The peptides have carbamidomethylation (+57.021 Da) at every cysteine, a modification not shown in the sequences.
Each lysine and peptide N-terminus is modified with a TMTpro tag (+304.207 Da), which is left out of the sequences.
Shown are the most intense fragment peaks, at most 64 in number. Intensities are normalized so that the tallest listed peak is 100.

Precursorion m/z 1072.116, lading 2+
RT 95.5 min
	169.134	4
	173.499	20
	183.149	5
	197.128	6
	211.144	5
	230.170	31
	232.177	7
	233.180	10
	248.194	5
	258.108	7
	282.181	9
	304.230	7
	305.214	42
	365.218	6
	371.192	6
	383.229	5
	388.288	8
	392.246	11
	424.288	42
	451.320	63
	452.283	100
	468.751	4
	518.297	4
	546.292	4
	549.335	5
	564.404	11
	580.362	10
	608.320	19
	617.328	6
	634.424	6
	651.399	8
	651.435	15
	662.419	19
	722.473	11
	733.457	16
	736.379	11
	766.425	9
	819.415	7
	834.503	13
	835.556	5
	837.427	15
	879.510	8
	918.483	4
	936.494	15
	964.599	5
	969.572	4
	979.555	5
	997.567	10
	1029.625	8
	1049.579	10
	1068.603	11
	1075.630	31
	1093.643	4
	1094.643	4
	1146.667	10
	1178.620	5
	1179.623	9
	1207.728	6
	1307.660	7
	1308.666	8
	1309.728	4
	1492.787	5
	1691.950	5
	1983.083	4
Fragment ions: 451.320 = y(1) +K, 564.404 = y(2) +I, 651.435 = y(3) +S, 722.473 = y(4) +A, 835.556 = y(5) +L, 964.599 = y(6) +E, 1093.643 = y(7) +E, 392.246 = b(1) +S, 608.320 = b(3) +TD, 736.379 = b(4) +Q, 837.427 = b(5) +T, 936.494 = b(6) +V, 1049.579 = b(7) +L, 1178.620 = b(8) +E, 1307.660 = b(9) +E, 1075.630 = y(7)-H2O, 819.415 = b(5)-H2O, 918.483 = b(6)-H2O, 305.214 = whole tag, 1094.643 = y(7)+i, 1179.623 = b(8)+i, 1308.666 = b(9)+i
Rank 1: STDQTVLEELASIK at M+1 [probable]
Modified residues: only the fixed ones | Explained intensity: 40% | Cleavages seen: 12 of 13 | Order taken from the database: T2-D3

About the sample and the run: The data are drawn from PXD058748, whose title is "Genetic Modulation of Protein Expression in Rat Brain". The sample derives from Rattus norvegicus. The sample: material: whole brain. Digested with trypsin. Run on Orbitrap Fusion, fragmented with HCD.